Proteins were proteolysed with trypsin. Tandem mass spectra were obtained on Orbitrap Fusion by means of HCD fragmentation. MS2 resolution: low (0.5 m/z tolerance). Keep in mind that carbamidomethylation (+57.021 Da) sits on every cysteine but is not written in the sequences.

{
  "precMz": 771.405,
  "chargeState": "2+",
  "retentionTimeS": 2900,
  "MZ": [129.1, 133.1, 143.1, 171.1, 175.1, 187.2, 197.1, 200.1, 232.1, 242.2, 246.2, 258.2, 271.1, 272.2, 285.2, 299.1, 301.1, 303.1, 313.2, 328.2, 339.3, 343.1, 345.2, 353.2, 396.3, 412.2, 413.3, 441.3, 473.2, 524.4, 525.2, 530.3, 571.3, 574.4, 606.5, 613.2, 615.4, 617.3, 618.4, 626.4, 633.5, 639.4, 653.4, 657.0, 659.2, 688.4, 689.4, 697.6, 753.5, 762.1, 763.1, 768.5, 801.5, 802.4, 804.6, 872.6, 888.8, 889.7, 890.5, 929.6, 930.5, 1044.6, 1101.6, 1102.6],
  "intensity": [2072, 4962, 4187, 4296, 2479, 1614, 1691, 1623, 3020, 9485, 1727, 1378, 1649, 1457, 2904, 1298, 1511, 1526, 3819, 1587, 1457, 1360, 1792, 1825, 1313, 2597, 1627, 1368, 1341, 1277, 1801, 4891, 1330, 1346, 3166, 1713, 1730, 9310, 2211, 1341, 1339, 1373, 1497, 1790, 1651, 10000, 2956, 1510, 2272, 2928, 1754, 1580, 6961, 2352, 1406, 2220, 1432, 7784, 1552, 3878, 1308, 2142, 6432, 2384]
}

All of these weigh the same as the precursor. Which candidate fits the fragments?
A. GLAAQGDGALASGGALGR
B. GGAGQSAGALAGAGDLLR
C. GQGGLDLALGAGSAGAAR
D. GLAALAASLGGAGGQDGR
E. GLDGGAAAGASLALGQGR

Candidate A. Tally of matched b and y ions: 18 for A, 2 for B, 3 for C, 7 for D and 9 for E.

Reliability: very high, 99%
Fragment matches: y8 at 688.4 | b3 at 242.2 | y7 at 617.3 | y9 at 801.5 | y13 at 1101.6 | y6 at 530.3 | b2 at 171.1 | a2 at 143.1 | y11 at 929.6 | b4 at 313.2 | y2 at 232.1 | y8 isotope at 689.4 | a4 at 285.2 | y1 at 175.1 | y13 isotope at 1102.6 | y9 isotope at 802.4 | y10 at 872.6 | y7 isotope at 618.4 | y12 at 1044.6 | y3 at 345.2 | y14^2 at 615.4 | b7 at 613.2 | y3-NH3 at 328.2 | b5 at 441.3 | y5 at 473.2 | y11 isotope at 930.5